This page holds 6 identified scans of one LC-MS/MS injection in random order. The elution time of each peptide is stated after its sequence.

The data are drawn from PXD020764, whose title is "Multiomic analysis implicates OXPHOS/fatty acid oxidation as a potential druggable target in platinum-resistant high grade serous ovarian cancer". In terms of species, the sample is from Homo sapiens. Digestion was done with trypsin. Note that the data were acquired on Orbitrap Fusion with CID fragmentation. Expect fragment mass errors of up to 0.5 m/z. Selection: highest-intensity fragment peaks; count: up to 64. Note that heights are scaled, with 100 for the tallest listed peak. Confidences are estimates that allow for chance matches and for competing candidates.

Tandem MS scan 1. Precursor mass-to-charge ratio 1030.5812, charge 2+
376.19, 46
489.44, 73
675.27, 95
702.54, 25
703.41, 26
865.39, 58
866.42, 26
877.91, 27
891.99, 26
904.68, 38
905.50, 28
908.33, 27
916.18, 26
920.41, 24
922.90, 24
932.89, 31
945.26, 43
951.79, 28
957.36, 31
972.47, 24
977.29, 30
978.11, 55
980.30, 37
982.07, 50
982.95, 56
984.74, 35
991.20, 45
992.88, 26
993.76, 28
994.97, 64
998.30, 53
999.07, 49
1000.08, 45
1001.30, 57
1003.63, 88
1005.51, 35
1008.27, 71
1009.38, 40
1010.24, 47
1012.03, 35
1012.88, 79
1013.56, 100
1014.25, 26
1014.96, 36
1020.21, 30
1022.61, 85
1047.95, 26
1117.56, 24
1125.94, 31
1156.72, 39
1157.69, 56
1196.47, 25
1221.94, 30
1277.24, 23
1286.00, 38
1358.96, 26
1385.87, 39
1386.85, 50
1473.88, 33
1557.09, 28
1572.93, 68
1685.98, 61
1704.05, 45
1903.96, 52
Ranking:
1. [+229.1629]-QFK[+42.0106]TQQYYNVLK[+229.1629] - very high
Annotation: 376.19 -> y1, 489.44 -> y2, 702.54 -> y4, 865.39 -> y5, 1156.72 -> y7, 1385.87 -> y9, 675.27 -> b3, 866.42 -> y5 isotope
RT (min): 86.3

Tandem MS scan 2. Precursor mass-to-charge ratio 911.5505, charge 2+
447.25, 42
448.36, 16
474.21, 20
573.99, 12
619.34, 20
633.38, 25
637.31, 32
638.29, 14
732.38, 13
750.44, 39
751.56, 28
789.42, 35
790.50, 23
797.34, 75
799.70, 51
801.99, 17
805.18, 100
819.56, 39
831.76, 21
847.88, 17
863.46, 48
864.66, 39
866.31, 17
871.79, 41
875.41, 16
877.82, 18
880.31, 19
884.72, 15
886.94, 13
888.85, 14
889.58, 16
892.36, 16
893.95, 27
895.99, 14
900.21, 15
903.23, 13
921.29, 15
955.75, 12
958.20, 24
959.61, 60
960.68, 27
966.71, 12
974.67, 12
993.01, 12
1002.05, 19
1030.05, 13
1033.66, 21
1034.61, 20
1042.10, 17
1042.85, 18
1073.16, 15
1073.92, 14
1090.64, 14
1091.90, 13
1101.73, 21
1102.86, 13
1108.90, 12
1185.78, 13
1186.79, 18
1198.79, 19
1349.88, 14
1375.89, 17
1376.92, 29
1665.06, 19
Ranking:
1. [+229.1629]-MLYLIGLGLGDAK[+229.1629] - very high
Annotation: 447.25 -> y2, 789.42 -> y6, 959.61 -> y8, 474.21 -> b2, 637.31 -> b3, 750.44 -> b4, 863.46 -> b5, 1033.66 -> b7, 1090.64 -> b8, 1375.89 -> b11, 619.34 -> y4 or b3-H2O, 732.38 -> y5 or b4-H2O, 1185.78 -> y10 or b9-H2O, 448.36 -> y2 isotope, 638.29 -> b3 isotope, 960.68 -> y8 isotope
RT (min): 165.8

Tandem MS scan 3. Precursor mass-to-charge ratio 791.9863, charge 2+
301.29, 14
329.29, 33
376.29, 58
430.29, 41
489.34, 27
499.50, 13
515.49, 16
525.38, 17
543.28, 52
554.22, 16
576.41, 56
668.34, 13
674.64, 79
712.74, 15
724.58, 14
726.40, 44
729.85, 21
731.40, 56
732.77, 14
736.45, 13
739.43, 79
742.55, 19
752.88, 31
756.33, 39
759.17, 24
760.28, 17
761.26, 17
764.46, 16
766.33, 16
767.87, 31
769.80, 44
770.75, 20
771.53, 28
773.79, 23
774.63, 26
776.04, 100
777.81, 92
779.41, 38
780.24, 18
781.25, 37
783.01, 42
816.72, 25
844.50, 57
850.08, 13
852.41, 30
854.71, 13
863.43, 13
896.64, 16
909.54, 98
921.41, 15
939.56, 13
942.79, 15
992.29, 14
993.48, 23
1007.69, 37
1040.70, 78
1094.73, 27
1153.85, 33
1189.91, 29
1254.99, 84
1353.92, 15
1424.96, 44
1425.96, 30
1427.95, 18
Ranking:
1. [+229.1629]-VTIMGIYSIK[+229.1629] - very high
Annotation: 376.29 -> y1, 489.34 -> y2, 576.41 -> y3, 739.43 -> y4, 852.41 -> y5, 909.54 -> y6, 1040.70 -> y7, 1153.85 -> y8, 329.29 -> b1, 430.29 -> b2, 543.28 -> b3, 731.40 -> b5, 844.50 -> b6, 1007.69 -> b7, 1094.73 -> b8, 525.38 -> b3-H2O, 301.29 -> a1, 515.49 -> a3, 783.01 -> precursor-H2O^2
RT (min): 115.5

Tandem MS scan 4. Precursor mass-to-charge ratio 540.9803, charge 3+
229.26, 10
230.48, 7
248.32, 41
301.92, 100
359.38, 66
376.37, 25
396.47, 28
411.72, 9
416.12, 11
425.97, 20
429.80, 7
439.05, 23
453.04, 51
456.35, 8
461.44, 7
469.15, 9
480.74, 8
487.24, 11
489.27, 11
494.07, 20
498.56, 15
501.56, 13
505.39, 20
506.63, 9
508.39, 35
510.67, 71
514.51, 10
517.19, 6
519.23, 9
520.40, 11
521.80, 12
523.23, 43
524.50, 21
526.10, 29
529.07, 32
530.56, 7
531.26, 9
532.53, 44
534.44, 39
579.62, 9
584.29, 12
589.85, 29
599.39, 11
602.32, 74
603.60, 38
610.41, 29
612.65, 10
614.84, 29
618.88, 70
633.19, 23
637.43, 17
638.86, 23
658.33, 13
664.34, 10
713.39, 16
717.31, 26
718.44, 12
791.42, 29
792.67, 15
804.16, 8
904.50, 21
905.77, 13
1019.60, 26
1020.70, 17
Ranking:
1. [+229.1629]-LYDK[+42.0106]IDPEK[+229.1629] - very high
Annotation: 376.37 -> y1, 505.39 -> y2, 602.32 -> y3, 301.92 -> y3^2, 717.31 -> y4, 359.38 -> y4^2, 791.42 -> b4, 396.47 -> b4^2, 904.50 -> b5, 453.04 -> b5^2, 1019.60 -> b6, 510.67 -> b6^2, 487.24 -> y2-H2O, 584.29 -> y3-H2O, 718.44 -> y4 isotope, 1020.70 -> b6 isotope
RT (min): 74.6

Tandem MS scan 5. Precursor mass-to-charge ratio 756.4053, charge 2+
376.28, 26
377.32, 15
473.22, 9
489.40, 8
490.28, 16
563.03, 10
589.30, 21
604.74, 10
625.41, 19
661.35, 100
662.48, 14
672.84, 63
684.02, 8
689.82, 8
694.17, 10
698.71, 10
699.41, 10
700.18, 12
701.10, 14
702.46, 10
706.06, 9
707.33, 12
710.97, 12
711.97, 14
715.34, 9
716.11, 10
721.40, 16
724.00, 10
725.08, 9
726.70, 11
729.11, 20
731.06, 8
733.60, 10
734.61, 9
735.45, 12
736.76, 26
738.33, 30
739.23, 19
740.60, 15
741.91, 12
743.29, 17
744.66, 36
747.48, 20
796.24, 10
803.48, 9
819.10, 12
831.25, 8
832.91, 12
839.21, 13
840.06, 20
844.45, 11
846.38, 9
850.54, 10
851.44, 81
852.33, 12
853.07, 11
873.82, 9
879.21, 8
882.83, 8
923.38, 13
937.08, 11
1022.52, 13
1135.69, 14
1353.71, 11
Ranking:
1. [+229.1629]-FLVFDWNWR - high
Annotation: 661.35 -> y4, 923.38 -> y6, 1022.52 -> y7, 1135.69 -> y8, 490.28 -> b2, 589.30 -> b3, 851.44 -> b5, 747.48 -> precursor-H2O^2, 662.48 -> y4 isotope, 852.33 -> b5 isotope
RT (min): 164.5

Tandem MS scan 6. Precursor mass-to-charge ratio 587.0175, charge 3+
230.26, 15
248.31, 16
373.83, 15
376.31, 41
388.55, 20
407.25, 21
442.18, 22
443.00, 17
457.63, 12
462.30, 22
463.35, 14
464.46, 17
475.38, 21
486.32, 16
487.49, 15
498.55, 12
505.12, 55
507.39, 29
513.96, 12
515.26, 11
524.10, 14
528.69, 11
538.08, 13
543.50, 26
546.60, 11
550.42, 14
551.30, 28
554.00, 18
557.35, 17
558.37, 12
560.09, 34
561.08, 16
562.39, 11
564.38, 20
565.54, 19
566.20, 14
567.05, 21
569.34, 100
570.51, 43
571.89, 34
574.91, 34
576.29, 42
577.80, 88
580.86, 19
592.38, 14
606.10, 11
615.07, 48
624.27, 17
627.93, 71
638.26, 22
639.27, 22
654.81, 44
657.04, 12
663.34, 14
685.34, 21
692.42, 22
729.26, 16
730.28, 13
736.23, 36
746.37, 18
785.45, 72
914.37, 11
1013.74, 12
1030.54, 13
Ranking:
1. [+229.1629]-TGPTVTQVK[+42.0106]AEK[+229.1629] - very high
Annotation: 376.31 -> y1, 505.12 -> y2, 576.29 -> y3, 746.37 -> y4, 373.83 -> y4^2, 538.08 -> y7^2, 685.34 -> b5, 914.37 -> b7, 457.63 -> b7^2, 507.39 -> b8^2, 592.38 -> b9^2, 627.93 -> b10^2, 692.42 -> b11^2
RT (min): 50.7